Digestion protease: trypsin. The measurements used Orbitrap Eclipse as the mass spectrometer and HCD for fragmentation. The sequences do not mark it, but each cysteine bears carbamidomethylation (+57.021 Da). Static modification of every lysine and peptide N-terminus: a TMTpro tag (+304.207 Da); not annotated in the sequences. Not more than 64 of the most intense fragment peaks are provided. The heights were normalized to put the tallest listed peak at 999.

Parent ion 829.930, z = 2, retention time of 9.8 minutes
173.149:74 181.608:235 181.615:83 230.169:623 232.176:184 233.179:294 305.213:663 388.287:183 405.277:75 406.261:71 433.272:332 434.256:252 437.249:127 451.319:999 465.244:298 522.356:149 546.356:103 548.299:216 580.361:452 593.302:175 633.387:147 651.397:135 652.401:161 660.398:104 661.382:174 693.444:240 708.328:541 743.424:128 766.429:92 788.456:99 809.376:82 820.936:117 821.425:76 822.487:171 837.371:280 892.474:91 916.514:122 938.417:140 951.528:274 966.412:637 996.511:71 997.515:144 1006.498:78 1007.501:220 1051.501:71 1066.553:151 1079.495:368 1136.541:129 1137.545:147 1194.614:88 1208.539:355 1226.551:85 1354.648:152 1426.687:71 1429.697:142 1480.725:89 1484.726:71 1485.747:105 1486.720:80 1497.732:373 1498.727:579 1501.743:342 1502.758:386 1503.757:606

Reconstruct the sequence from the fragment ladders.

Precursor m/z 829.930, charge 2+, neutral mass 1657.845 Da.

y ions, from the C-terminus, starting at water plus a proton (19.018):
y1 451.319: +432.301 = K(+304.21)
y2 580.361: +129.042 = E
y3 693.444: +113.083 = L/I
y4 822.487: +129.043 = E
y5 951.528: +129.041 = E
y6 1066.553: +115.025 = D
y7 1194.614: +128.061 = Q
Remaining mass between the last y ion and MH+: 464.24 = C(+57.02) with the terminal +304.21

b series | from N-terminus | start H+ (1.007):
b1 465.244: +464.237 = C(+57.02) with the terminal +304.21
b2 593.302: +128.058 = Q
b3 708.328: +115.026 = D
b4 837.371: +129.043 = E
b5 966.412: +129.041 = E
b6 1079.495: +113.083 = L/I
b7 1208.539: +129.044 = E
What is left from the last b ion to MH+ less water: 432.30 = K(+304.21)

The match is the peptide CQDEELEK. Its calculated mass is 1657.848 Da. These steps cannot tell L from I.

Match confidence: 0.99
Peak assignments:
mz,ion
451.319,y1
305.213,whole tag
966.412,b5
708.328,b3
580.361,y2
1079.495,b6
1208.539,b7
465.244,b1
837.371,b4
951.528,y5
693.444,y3
593.302,b2
822.487,y4
1066.553,y6
938.417,a5
437.249,a1
1194.614,y7
809.376,a4
1051.501,a6